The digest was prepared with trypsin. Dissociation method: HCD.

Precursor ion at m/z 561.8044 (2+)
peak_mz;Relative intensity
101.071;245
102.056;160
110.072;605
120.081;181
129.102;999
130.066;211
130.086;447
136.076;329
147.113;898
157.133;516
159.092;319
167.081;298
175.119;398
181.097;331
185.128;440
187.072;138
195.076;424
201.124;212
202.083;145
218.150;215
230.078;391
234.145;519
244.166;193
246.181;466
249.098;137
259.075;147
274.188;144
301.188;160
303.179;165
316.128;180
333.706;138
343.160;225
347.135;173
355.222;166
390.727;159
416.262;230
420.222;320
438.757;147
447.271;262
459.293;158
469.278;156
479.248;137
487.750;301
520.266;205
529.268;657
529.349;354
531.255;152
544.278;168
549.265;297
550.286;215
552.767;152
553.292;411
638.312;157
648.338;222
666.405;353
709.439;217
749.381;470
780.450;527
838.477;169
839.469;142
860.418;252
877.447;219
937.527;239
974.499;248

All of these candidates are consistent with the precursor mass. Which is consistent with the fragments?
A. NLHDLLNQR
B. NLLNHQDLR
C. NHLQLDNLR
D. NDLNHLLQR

D: NDLNHLLQR.

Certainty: 99%
Peak labels: 101.071 imm. Q | 110.072 imm. H | 175.119 y1 | 202.083 a2 | 230.078 b2 | 303.179 y2 | 333.706 y5(2+) | 343.160 b3 | 390.727 y6(2+) | 416.262 y3 | 438.757 y7-NH3(2+) | 447.271 y7(2+) | 529.349 y4 | 553.292 prec-NH3(2+) | 666.405 y5 | 780.450 y6